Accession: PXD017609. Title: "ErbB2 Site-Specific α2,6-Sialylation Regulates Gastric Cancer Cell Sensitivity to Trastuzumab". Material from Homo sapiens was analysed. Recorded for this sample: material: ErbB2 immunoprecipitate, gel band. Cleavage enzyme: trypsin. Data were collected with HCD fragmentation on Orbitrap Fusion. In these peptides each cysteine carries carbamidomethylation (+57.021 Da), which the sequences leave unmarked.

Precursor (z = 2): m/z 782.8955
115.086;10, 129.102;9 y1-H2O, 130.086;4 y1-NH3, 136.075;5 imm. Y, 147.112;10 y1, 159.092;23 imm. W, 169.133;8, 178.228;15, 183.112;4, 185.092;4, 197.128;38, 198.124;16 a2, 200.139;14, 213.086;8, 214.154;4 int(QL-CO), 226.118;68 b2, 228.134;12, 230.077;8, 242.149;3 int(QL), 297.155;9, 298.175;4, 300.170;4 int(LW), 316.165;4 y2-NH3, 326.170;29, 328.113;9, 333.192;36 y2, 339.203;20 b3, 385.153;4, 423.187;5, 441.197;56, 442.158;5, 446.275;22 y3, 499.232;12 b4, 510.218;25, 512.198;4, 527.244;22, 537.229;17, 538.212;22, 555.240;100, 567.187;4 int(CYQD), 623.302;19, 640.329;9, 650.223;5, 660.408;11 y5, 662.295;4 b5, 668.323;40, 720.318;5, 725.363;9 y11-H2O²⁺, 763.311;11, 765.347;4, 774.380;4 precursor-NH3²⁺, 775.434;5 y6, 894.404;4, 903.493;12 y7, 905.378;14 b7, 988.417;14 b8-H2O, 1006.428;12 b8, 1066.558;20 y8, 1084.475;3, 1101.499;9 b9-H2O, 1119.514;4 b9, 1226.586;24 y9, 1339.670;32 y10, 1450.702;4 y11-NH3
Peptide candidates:
- PQLCYQDTILWK | 0.99
Mods: only the fixed ones
Elemental formula: C72H109N17O20S
Calculated mass: 1563.7756 Da
Error: +0.6 ppm
Share of listed intensity explained: 44%
Backbone bonds with an ion: 10 of 11
Peptide ends: one end was not made by the enzyme
Order not fixed by the main ion series: P1-Q2